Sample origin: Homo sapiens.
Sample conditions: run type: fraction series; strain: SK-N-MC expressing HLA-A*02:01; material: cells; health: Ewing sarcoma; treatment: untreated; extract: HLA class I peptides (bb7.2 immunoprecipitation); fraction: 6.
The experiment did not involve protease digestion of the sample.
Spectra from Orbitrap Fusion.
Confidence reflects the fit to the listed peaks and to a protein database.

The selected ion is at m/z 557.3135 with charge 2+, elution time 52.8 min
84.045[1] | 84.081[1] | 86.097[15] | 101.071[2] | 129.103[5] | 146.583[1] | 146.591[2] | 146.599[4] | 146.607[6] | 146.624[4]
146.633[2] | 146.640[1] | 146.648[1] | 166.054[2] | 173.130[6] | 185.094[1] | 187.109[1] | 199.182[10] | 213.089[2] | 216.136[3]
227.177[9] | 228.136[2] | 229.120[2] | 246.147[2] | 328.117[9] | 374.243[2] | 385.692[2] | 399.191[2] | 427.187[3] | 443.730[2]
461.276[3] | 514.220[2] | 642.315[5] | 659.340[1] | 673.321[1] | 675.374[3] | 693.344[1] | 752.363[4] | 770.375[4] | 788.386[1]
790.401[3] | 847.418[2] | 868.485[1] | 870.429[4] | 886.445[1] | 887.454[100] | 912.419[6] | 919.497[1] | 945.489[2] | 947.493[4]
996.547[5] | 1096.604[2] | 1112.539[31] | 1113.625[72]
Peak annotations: {"246.147": "y2 +QV", "374.243": "y3 +K", "461.276": "y4 +S", "675.374": "y6 +DV", "790.401": "y7 +D", "887.454": "y8 +P", "227.177": "b2 +LL", "868.485": "b8", "996.547": "b9 +Q", "228.136": "y2-H2O", "229.120": "y2-NH3", "870.429": "y8-NH3", "199.182": "a2", "1113.625": "prec", "185.094": "internal PD-CO", "187.109": "internal VS", "213.089": "internal PD", "216.136": "internal SK", "328.117": "internal PDD", "427.187": "internal PDDV", "514.220": "internal PDDVS", "642.315": "internal PDDVSK", "84.045": "immonium Q-NH3", "84.081": "immonium K-NH3", "86.097": "immonium L/I", "101.071": "immonium Q"}
Proposed sequence: LLPDDVSKQV (high, 99%)
Modifications: none
Molecular formula: C49H84N12O17
Monoisotopic mass: 1112.6077 Da
Precursor error: +4.2 ppm
Bonds covered: 7 of 9
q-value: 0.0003
Protein's organism: Homo sapiens